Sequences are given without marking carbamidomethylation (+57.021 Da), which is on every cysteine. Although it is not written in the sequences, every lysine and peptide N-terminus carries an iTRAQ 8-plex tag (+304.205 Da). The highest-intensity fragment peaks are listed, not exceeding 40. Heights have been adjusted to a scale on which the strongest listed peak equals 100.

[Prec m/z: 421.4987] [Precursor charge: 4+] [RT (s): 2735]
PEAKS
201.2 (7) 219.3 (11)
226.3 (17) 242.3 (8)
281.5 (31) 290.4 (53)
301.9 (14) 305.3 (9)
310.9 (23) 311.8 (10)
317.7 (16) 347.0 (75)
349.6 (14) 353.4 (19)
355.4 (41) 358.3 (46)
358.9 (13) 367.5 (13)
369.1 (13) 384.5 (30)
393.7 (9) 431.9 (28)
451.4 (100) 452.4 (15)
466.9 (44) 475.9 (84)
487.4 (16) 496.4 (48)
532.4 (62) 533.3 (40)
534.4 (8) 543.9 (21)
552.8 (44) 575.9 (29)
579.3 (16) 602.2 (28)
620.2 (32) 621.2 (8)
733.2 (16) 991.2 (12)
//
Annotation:
y1^2+	226.3
y2^2+	290.4
b3^2+	310.9
y3^2+	347.0
b4-H2O^2+	358.3
b4^2+	367.5
b5^2+	431.9
y1	451.4
y1 isotope	452.4
y5^2+	475.9
b6-H2O^2+	487.4
b6^2+	496.4
y6^2+	532.4
b7-H2O^2+	543.9
b7^2+	552.8
y7^2+	575.9
y2	579.3
b3-H2O	602.2
b3	620.2
b3 isotope	621.2
b4	733.2
Interpretation: DLSLEEIQK (99%)
Mods: only the fixed ones | Molecular formula: C60[13C]14H127N17[15N]2O24 | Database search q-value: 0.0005 | Stretches of unproven order: D1-L2

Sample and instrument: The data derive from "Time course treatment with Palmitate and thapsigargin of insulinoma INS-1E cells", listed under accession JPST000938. Sample: Rattus rattus. Digestion enzyme: trypsin. Spectra were recorded on LTQ Orbitrap Velos using CID fragmentation. Fragment tolerance: 0.5 m/z.